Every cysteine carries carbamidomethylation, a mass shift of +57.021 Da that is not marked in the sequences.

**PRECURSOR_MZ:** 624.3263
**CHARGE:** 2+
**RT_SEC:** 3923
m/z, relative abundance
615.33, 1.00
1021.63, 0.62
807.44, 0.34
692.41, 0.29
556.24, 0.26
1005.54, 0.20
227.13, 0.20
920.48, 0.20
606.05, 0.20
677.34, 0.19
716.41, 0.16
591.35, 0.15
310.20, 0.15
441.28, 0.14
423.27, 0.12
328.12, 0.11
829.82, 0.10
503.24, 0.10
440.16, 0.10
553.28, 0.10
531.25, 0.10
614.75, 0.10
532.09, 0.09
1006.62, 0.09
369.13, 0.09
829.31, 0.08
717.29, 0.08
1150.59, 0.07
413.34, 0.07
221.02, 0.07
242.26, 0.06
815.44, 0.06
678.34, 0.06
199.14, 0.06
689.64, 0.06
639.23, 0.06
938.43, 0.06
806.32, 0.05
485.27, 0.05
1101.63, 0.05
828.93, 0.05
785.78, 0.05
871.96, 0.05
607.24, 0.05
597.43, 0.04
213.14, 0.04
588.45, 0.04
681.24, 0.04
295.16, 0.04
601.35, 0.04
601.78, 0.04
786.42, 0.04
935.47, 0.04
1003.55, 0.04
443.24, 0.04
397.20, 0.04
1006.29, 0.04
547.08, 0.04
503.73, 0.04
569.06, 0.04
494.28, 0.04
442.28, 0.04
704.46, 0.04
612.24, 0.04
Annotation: {"494.28": "y4+", "591.35": "y5+ +P", "692.41": "y6+ +T", "807.44": "y7+ +D", "920.48": "y8+ +L", "1021.63": "y9+ +T", "1150.59": "y10+ +E", "227.13": "b2+ +PE", "328.12": "b3+ +T", "441.28": "b4+ +L", "556.24": "b5+ +D", "938.43": "b9+", "1101.63": "b10+ +Y", "1003.55": "y9-H2O+", "639.23": "b6-H2O+", "199.14": "a2+", "413.34": "a4+", "310.20": "y2+ or b3-H2O+", "423.27": "y3+ or b4-H2O+", "615.33": "precursor-H2O++", "442.28": "b4+ isotope"}
Sequences that fit: {"PETLDTPAIYK": "99%"}
Modified residues: none
Formula: C57H90N12O19
Calculated monoisotopic mass: 1246.6445 Da
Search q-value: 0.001
From protein: Uncharacterized protein (AB1Y20_017562, A0AB34JPD4)
Protein positions: 21-31
Protein's organism: Prymnesium parvum
Neutral mass: 1246.638 Da

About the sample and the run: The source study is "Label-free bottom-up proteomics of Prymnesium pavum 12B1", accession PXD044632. The sample was taken from Prymnesium parvum. Enzyme: trypsin. Acquired on Orbitrap Fusion with CID. Expect fragment mass errors of up to 0.5 m/z.